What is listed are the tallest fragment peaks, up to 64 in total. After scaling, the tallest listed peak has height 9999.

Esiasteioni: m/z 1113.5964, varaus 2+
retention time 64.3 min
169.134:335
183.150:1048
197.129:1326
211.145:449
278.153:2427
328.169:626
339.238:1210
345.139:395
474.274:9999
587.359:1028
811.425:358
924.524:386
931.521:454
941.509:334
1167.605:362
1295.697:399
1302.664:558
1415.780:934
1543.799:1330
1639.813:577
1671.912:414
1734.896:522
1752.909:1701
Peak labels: 169.134: int PV-CO, 183.150: int PI-CO, 197.129: int PV, 211.145: int PI, 278.153: y2, 328.169: int PVM, 339.238: int PIK, 345.139: b4, 474.274: y4, 587.359: y5, 811.425: b8, 924.524: b9, 931.521: y9, 941.509: y17++, 1167.605: b11, 1302.664: y12, 1415.780: y13, 1543.799: y14, 1639.813: b16, 1671.912: y15, 1734.896: b17-H2O, 1752.909: b17
Proposed sequence: ESGAPIKQIENQSSGIIPVMK (prob. 99%)
Theoretical neutral mass: 2225.1726 Da
Precursor mass error: +2.5 ppm
Intensity explained: 99%
Observed mass: 2225.178 Da
Order not fixed by the main ion series: E1-A4, P5-I6, E10-N11, S13-I16, P18-V19, M20-K21

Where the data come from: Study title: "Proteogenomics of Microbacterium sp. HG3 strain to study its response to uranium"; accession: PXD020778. Organism(s): Microbacterium sp. Experimental condition: strain: HG3. Digestion was done with trypsin. Mass spectrometer used: Q Exactive HF.